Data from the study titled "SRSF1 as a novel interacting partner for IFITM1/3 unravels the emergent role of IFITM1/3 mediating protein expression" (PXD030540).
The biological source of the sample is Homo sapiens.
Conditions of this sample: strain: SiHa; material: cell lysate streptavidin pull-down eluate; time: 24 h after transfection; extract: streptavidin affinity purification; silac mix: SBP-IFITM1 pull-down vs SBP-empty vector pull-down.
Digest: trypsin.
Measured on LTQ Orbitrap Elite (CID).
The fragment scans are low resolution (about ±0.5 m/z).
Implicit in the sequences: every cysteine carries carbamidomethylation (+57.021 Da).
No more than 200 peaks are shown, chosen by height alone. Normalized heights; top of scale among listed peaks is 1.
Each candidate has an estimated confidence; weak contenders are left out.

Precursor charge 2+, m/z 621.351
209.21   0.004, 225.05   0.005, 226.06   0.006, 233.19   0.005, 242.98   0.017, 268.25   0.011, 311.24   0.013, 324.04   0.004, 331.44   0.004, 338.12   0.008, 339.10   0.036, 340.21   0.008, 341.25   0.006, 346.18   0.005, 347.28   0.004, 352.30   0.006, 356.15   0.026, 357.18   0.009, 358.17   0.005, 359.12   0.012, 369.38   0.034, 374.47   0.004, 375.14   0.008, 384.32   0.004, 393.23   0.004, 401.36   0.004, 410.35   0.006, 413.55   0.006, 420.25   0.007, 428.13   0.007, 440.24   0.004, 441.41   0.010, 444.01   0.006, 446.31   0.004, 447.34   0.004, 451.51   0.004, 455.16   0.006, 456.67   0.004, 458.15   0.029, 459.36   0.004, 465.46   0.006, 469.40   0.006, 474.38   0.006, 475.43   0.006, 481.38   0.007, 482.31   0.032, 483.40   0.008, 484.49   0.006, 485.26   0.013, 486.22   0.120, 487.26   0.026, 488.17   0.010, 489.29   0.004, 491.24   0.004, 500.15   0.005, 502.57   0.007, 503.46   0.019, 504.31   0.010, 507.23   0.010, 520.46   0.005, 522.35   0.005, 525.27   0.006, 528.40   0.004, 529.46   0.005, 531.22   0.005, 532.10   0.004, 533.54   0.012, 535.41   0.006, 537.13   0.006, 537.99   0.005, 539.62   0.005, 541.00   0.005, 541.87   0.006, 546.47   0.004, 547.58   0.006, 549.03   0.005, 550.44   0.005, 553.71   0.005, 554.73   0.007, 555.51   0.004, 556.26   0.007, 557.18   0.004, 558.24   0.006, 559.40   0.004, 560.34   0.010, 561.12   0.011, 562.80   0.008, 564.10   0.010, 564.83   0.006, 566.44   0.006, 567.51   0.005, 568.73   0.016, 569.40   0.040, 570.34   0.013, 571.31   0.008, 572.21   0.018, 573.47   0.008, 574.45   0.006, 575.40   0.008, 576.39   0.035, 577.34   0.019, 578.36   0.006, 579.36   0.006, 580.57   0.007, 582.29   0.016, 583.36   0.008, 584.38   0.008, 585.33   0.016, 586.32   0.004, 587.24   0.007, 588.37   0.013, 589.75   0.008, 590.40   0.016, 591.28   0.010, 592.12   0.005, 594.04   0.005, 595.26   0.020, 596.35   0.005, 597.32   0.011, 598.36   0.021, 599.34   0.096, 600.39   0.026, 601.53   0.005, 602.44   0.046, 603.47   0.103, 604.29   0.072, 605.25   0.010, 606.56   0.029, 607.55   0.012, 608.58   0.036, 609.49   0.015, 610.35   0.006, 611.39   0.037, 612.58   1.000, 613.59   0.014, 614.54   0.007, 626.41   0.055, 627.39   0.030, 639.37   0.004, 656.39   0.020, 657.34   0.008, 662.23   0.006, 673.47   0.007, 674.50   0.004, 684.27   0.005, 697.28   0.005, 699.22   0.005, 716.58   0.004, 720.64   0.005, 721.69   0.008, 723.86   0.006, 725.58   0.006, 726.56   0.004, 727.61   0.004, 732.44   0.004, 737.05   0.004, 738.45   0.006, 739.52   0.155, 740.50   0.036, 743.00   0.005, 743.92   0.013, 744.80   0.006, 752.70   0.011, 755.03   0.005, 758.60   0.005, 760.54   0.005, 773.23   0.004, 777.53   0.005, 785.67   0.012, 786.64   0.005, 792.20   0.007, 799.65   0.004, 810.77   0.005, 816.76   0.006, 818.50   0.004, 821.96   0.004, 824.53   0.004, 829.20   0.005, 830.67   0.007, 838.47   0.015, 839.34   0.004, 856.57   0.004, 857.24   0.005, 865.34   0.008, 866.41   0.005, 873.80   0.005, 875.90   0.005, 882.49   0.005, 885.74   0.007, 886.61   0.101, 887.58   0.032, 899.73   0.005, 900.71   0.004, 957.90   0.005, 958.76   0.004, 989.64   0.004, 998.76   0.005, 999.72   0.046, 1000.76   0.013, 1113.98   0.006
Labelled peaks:
ion	m/z
y3	369.38
y4	482.31
y5	569.40
y6	626.41
y7	739.52
y8	886.61
y9	999.72
b3	356.15
b3-NH3	339.10
b4-NH3	486.22
b5-H2O	598.36
b5-NH3	599.34
b6-NH3	656.39
parent-H2O^2	612.58
b3+i	357.18
y4+i	483.40
b4-NH3+i	487.26
y5+i	570.34
b5-NH3+i	600.39
y6+i	627.39
b6-NH3+i	657.34
y7+i	740.50
y8+i	887.58
y9+i	1000.76
ID: QNLFLGSLTSR[+6.0201]
P(correct): 99%
PTMs: a heavy SILAC label on R11
Calculated monoisotopic mass: 1240.6871 Da
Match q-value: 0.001
From protein: Mitochondrial import inner membrane translocase subunit TIM50 (TIMM50, Q3ZCQ8)
Neutral mass: 1240.687 Da